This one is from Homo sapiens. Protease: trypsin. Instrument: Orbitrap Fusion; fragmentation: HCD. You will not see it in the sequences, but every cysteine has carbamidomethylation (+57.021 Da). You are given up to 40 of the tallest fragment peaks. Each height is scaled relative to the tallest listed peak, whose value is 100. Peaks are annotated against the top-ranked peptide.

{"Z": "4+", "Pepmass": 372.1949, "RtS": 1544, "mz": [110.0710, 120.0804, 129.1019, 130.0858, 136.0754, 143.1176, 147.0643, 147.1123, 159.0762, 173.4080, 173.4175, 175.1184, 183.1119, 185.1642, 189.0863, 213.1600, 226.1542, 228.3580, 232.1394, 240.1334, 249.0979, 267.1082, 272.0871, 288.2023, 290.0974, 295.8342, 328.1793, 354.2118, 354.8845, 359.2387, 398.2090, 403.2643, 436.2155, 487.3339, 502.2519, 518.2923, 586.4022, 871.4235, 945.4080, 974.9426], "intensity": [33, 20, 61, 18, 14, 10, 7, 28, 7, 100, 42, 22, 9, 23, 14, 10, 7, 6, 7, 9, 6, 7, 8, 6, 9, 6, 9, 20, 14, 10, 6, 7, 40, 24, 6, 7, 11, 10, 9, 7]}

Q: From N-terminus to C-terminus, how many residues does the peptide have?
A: A total of 13 residues.

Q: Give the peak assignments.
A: 147.1123 -> y1, 518.2923 -> y4, 328.1793 -> y5^2, 871.4235 -> y7, 436.2155 -> y7^2, 213.1600 -> b2, 502.2519 -> b5, 129.1019 -> y1-H2O, 130.0858 -> y1-NH3, 185.1642 -> a2, 272.0871 -> internal SDS-H2O, 290.0974 -> internal SDS, 110.0710 -> imm(H)

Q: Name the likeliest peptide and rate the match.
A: LVSDSLSEHEKNK
Est. probability: 99%
Could also be: none

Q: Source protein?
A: Zinc finger RNA-binding protein (ZFR, Q96KR1), residues 757 to 769.

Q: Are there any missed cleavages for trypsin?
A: 1, C-terminal to K11.

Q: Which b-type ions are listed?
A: b2 and b5.

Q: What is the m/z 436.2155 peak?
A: m/z 436.2155, ion y7^2, the last 7 residues (SEHEKNK), charge 2+.